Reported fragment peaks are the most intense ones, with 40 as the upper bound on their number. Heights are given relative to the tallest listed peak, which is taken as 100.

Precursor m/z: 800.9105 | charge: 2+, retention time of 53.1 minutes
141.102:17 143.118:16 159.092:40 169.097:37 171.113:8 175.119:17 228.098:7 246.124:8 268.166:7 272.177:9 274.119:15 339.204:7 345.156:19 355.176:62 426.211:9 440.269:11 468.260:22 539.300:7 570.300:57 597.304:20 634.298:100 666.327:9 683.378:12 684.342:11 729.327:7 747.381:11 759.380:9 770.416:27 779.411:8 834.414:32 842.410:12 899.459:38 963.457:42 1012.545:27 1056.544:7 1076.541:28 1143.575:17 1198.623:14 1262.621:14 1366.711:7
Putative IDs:
#1 AVPAWLESIPSQM(ox)R [confident]
Formula: C71H113N19O21S
Monoisotopic mass: 1599.8079 Da
Mass error: -0.9 ppm
Bonds covered: 9 of 13
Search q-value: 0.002
From protein: Small ribosomal subunit protein uS4 (rpsD, Q0RRP4)
Position in protein: 169-182
Neutral mass: 1599.806 Da
Order not shown by the fragments: A1-V2, P10-M13
Identified fragments:
141.102 17 ?
143.118 16 a2
159.092 40 Imm-W
169.097 37 ?
171.113 8 b2
175.119 17 y1
228.098 7 ?
246.124 8 ?
268.166 7 b3
272.177 9 ?
274.119 15 ?
339.204 7 b4
345.156 19 ?
355.176 62 internal PAW
426.211 9 ?
440.269 11 ?
468.260 22 internal PAWL
539.300 7 ?
570.300 57 y5-CH4SO
597.304 20 internal PAWLE
634.298 100 y5
666.327 9 ?
683.378 12 ?
684.342 11 ?
729.327 7 ?
747.381 11 y6
759.380 9 ?
770.416 27 y7-CH4SO
779.411 8 ?
834.414 32 y7
842.410 12 ?
899.459 38 y8-CH4SO
963.457 42 y8
1012.545 27 y9-CH4SO
1056.544 7 ?
1076.541 28 y9
1143.575 17 ?
1198.623 14 y10-CH4SO
1262.621 14 y10
1366.711 7 y12-CH4SO

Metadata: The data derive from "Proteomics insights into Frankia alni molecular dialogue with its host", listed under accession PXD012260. Sample source (organism): Frankia alni ACN14a. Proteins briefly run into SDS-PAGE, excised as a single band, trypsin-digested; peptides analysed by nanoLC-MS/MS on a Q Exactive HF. Conditions of this sample: strain: ACN14a. Proteins were cut into peptides with trypsin.